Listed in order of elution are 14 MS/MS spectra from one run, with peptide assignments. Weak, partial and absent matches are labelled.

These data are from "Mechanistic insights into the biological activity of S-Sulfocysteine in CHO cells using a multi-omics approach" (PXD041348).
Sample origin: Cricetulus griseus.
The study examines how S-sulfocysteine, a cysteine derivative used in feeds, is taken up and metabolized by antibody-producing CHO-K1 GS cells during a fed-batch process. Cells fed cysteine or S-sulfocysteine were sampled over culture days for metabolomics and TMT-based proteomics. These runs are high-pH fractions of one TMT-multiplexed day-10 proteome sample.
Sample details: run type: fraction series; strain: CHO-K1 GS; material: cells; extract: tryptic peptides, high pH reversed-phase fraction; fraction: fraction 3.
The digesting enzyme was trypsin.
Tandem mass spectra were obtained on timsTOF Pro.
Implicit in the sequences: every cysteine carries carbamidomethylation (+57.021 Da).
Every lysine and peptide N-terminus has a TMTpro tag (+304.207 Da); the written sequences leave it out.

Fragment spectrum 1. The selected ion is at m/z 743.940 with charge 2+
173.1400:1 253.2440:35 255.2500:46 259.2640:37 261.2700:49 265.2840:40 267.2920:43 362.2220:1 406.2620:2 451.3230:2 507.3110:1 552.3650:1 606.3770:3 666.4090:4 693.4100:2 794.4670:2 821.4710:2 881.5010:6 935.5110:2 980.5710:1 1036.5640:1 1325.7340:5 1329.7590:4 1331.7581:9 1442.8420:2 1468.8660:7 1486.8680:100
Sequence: TTVSQNTK
Chance of being right: 90%
Modified residues: only the fixed ones
Identified fragments: {"b1": 406.2620, "y1": 451.3230, "b2": 507.3110, "y2": 552.3650, "b3": 606.3770, "y3": 666.4090, "b4": 693.4100, "y4": 794.4670, "b5": 821.4710, "y5": 881.5010, "b6": 935.5110, "y6": 980.5710, "b7": 1036.5640, "precursor": 1486.8680}

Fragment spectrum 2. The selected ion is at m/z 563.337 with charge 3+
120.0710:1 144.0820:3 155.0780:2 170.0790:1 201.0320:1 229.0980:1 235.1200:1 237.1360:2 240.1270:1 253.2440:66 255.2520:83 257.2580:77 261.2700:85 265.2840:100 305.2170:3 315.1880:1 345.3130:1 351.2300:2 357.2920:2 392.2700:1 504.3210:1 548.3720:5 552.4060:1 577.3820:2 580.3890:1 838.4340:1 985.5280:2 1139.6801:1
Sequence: KACGDPK
Chance of being right: 60%
Identified fragments: {"intact tag": 305.2170, "y2": 548.3720}

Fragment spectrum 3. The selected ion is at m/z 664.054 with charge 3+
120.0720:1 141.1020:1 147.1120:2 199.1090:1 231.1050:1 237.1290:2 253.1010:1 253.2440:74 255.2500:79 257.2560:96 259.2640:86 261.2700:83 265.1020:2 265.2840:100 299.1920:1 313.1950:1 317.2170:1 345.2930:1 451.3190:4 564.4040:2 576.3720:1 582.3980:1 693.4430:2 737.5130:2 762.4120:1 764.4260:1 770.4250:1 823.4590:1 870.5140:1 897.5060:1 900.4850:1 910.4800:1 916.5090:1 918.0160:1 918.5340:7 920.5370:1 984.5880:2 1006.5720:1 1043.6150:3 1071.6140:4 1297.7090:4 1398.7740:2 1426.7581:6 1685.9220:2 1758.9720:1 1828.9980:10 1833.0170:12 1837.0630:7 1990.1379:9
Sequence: KCSSPEEIK
Chance of being right: 90%
Modified residues: only the fixed ones
Identified fragments: {"y1": 451.3190, "y2": 564.4040, "y3": 693.4430, "b1": 737.5130, "b8^2+": 770.4250, "b3": 984.5880, "y6": 1006.5720, "a4": 1043.6150, "b4": 1071.6140, "b6": 1297.7090, "b7": 1426.7581, "precursor": 1990.1379}

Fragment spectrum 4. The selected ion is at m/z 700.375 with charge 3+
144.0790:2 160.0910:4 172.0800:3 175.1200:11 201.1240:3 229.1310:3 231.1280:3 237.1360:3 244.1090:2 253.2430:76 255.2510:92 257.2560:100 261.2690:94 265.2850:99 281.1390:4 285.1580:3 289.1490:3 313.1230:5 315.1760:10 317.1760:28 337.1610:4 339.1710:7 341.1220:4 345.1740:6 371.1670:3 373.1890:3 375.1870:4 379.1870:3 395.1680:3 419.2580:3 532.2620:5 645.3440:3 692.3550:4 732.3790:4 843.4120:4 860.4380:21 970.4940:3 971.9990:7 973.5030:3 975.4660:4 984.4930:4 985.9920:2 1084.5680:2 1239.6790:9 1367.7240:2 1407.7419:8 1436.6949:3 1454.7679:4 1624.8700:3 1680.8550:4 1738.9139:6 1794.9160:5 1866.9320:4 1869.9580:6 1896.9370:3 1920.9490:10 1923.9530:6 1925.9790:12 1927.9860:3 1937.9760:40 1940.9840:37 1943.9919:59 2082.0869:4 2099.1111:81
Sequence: NASDKDQSLGNWR
Chance of being right: 90%
Modified residues: only the fixed ones
Identified fragments: {"y1": 175.1200, "b1": 419.2580, "y4": 532.2620, "y5": 645.3440, "b4": 692.3550, "y6": 732.3790, "y7-17": 843.4120, "y7": 860.4380, "y8": 975.4660, "b6": 1239.6790, "b7": 1367.7240, "y9": 1407.7419, "b8": 1454.7679, "b10": 1624.8700, "y12": 1680.8550, "b11": 1738.9139, "precursor": 2099.1111}

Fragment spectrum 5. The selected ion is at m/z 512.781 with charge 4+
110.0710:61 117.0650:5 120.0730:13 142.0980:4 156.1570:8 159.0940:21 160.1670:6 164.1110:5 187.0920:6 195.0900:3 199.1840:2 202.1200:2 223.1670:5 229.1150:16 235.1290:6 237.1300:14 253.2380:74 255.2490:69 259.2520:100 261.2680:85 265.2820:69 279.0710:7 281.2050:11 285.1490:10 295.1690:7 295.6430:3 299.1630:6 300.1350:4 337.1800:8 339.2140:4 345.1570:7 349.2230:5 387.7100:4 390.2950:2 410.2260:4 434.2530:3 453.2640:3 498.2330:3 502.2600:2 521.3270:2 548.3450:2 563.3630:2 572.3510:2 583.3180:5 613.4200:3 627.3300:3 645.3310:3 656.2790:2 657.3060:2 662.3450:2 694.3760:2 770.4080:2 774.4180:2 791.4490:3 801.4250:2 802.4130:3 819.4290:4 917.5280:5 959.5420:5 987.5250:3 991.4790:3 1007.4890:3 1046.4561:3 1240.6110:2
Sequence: RDGWPAMGIHGDK
Chance of being right: 60%
Identified fragments: {"H immonium": 110.0710, "W immonium": 159.0940, "b4^2+": 410.2260, "a2": 548.3450, "a4": 791.4490, "b4-18": 801.4250, "b4-17": 802.4130, "b4": 819.4290, "a6": 959.5420, "b6": 987.5250}

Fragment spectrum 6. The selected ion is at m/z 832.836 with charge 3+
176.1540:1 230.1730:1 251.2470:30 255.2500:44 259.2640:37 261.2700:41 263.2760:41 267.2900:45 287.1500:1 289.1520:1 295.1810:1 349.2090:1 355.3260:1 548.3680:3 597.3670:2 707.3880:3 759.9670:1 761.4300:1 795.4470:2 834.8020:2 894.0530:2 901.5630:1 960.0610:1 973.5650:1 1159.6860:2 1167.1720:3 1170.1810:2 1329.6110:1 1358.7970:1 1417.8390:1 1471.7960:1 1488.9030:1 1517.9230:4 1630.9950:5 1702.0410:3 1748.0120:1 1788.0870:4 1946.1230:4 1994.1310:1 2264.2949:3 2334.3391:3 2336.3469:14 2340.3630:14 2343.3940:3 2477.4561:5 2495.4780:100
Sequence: VVEEKPQVIASQEK
Chance of being right: 90%
Modified residues: only the fixed ones
Identified fragments: {"b5^2+": 597.3670, "b4": 761.4300, "y4": 795.4470, "b8": 1517.9230, "b9": 1630.9950, "b10": 1702.0410, "y12": 1994.1310}

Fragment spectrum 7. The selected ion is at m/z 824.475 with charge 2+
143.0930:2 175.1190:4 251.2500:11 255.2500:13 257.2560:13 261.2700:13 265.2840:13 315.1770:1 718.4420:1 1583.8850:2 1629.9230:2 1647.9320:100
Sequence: TAAAVAAQSGILDR
Chance of being right: 60%
Identified fragments: {"y1": 175.1190, "b5": 718.4420, "precursor": 1647.9320}

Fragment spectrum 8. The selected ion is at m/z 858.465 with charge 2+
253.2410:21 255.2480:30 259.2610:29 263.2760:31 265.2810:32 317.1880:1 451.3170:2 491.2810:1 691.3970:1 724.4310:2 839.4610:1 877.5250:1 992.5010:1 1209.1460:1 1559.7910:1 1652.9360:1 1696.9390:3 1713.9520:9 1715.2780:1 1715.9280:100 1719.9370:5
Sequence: GEVTWDCIK
Chance of being right: 90%
Modified residues: only the fixed ones
Identified fragments: {"y1": 451.3170, "b2": 491.2810, "b4": 691.3970, "y3": 724.4310, "y4": 839.4610, "b6": 992.5010, "precursor": 1715.9280}

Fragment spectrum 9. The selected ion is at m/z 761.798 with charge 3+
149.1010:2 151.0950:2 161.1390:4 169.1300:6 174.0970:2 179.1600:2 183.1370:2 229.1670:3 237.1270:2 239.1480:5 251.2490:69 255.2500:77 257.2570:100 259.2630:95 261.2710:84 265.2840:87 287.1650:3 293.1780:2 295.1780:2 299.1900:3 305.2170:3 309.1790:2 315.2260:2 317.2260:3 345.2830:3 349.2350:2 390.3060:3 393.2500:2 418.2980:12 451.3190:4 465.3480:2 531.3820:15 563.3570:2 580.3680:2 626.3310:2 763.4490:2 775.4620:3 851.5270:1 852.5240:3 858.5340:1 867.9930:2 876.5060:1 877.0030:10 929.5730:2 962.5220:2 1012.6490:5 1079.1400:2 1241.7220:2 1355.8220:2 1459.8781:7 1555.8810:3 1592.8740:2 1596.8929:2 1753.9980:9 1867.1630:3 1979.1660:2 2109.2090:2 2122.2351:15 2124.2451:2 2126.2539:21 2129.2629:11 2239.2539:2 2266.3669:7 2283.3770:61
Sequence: LIPVSDINDKEK
Chance of being right: 90%
Modified residues: only the fixed ones
Identified fragments: {"a1": 390.3060, "b1": 418.2980, "y1": 451.3190, "b2": 531.3820, "y2": 580.3680, "b10^2+": 852.5240, "y10-18^2+": 867.9930, "y10^2+": 877.0030, "b6": 929.5730, "y3": 1012.6490, "y5": 1241.7220, "precursor": 2283.3770}

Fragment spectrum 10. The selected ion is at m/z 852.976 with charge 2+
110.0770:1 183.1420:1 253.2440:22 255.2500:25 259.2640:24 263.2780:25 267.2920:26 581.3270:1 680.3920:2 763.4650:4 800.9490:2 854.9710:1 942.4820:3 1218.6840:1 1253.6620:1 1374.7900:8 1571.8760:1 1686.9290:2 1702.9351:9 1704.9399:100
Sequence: FEVFDKPQS
Chance of being right: 90%
Modified residues: only the fixed ones
Identified fragments: {"b2": 581.3270, "b3": 680.3920, "y4": 763.4650, "b5": 942.4820, "y8": 1253.6620, "b6": 1374.7900, "precursor": 1704.9399}

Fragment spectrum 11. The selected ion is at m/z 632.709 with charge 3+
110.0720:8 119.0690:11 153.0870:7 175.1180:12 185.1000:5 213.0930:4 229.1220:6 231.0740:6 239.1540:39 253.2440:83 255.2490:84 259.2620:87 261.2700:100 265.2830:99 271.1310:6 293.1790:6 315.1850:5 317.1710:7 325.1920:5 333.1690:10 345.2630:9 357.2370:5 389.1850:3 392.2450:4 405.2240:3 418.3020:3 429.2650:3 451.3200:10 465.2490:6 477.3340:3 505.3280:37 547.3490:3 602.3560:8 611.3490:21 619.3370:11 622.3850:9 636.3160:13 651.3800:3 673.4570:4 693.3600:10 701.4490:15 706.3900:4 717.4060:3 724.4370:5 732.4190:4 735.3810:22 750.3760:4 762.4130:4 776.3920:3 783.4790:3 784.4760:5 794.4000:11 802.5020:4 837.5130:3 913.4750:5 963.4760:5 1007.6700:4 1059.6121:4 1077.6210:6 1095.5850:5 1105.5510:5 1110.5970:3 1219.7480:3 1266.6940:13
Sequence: SIPVTQELICK
Chance of being right: 90%
Modified residues: only the fixed ones
Identified fragments: {"b1": 392.2450, "y1": 451.3200, "a2": 477.3340, "b2": 505.3280, "y2": 611.3490, "a4": 673.4570, "b4": 701.4490, "y3": 724.4370, "b5-18": 784.4760, "b5": 802.5020, "y4": 837.5130, "b7": 1059.6121}

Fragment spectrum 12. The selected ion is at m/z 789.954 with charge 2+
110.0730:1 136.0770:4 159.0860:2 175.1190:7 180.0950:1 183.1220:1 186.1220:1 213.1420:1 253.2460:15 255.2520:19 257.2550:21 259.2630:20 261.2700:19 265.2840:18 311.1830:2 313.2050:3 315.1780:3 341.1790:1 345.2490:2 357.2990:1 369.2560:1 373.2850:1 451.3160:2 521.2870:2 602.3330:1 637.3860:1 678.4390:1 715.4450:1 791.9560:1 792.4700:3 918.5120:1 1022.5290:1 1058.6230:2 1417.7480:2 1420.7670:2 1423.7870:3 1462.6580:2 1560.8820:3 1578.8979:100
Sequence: TDITESALGVLR
Chance of being right: 90%
Modified residues: only the fixed ones
Identified fragments: {"y1": 175.1190, "b2": 521.2870, "y7": 715.4450, "b7": 1022.5290, "y10": 1058.6230, "precursor": 1578.8979}

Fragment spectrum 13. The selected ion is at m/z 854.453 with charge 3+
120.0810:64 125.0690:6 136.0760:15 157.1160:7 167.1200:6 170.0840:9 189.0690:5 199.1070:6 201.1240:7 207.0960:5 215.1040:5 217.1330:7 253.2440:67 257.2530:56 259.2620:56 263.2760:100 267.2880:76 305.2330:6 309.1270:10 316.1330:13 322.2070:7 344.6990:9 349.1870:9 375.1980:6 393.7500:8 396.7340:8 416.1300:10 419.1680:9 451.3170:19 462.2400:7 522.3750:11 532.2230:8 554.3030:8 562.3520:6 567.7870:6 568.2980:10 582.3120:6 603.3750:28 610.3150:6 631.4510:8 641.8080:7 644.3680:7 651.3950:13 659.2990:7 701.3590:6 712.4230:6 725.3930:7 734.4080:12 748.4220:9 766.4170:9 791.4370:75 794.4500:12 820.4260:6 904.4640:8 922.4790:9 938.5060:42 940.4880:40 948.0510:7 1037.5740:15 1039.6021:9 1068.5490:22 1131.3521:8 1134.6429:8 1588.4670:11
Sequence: ALNMGFVDEVLQSSDEAK
Chance of being right: 99%
Modified residues: only the fixed ones
Identified fragments: {"F immonium": 120.0810, "y4-17^2+": 375.1980, "y1": 451.3170, "y6-17^2+": 462.2400, "y8-18^2+": 582.3120, "b3": 603.3750, "y3": 651.3950, "b4": 734.4080, "y4-18": 748.4220, "y4": 766.4170, "b5": 791.4370, "y6-18": 922.4790, "b6": 938.5060, "y6": 940.4880, "b7": 1037.5740, "y7": 1068.5490}

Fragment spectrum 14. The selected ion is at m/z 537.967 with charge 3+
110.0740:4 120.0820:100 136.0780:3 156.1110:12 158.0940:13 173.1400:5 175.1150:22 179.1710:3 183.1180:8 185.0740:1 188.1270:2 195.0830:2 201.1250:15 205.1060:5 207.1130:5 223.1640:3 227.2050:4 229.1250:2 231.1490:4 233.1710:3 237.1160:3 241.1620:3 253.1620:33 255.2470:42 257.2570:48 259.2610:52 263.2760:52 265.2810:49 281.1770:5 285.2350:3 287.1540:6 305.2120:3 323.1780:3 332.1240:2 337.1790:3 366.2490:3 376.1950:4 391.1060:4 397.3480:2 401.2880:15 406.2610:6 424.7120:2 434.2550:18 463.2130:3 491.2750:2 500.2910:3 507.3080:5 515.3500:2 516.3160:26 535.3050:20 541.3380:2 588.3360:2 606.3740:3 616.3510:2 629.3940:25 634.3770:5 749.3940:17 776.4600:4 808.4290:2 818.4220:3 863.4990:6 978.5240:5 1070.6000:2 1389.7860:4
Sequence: ETVDSFLDLLR
Chance of being right: 99%
Modified residues: only the fixed ones
Identified fragments: {"F immonium": 120.0820, "y1-17": 158.0940, "intact tag": 305.2120, "y3": 401.2880, "a1": 406.2610, "b1": 434.2550, "a2": 507.3080, "y4": 516.3160, "b2": 535.3050, "a3": 606.3740, "b3-18": 616.3510, "y5": 629.3940, "b3": 634.3770, "b4": 749.3940, "y6": 776.4600, "b5-18": 818.4220, "y7": 863.4990, "y8": 978.5240}